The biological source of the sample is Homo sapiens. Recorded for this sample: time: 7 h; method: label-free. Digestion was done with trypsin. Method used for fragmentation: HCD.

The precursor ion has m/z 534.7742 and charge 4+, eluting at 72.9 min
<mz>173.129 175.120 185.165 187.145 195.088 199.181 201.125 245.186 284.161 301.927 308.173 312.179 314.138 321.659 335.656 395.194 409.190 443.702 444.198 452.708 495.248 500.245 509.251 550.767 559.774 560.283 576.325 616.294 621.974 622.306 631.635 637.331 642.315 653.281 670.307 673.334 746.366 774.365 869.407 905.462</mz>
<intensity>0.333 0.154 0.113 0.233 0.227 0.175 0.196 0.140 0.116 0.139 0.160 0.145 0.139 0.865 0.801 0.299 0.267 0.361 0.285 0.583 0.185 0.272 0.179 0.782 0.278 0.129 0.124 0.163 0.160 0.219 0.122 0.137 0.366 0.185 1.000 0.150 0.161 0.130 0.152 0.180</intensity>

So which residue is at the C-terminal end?
L/I = leucine or isoleucine.

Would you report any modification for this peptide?
None to report.

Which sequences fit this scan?
#1 DRFNHFSLTLNTNHGHIL [almost certain, 99%]

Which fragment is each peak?
245.186	y2
576.325	y5
905.462	y8
670.307	b5
335.656	b5^2
409.190	b6^2
452.708	b7^2
509.251	b8^2
559.774	b9^2
673.334	b11^2
653.281	b5-NH3
443.702	b7-H2O^2
444.198	b7-NH3^2
500.245	b8-H2O^2
550.767	b9-H2O^2
869.407	b15-NH3^2
642.315	a5
173.129	int. SL-CO
195.088	int. HG
201.125	int. SL
308.173	int. GHI

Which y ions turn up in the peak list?
y2, y5 and y8.